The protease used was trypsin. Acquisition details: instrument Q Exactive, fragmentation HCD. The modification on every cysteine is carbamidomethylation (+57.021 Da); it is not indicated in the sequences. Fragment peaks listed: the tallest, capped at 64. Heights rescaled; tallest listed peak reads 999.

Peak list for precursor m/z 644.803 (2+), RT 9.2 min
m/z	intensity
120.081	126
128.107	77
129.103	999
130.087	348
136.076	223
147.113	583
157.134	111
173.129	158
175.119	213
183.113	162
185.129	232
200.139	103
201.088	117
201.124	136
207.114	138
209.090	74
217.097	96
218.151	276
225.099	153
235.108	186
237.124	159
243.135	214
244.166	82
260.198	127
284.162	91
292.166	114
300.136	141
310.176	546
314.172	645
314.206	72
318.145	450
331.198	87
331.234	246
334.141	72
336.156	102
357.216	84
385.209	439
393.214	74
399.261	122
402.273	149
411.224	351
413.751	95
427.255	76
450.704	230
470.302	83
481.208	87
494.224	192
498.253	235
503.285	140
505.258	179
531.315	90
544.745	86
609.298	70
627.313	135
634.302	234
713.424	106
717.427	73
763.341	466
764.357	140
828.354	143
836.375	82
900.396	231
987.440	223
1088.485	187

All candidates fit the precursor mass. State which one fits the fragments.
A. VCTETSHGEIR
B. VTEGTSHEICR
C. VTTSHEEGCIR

Candidate C, VTTSHEEGCIR. A count of matched b and y ions gives 1 for A, 4 for B and 11 for C.

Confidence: 99%
Peak identities: 173.129 a2 | 175.119 y1 | 183.113 b2-H2O | 201.124 b2 | 284.162 b3-H2O | 450.704 y7^2 | 494.224 y8^2 | 505.258 y4 | 544.745 y9^2 | 634.302 y5 | 763.341 y6 | 900.396 y7 | 987.440 y8 | 1088.485 y9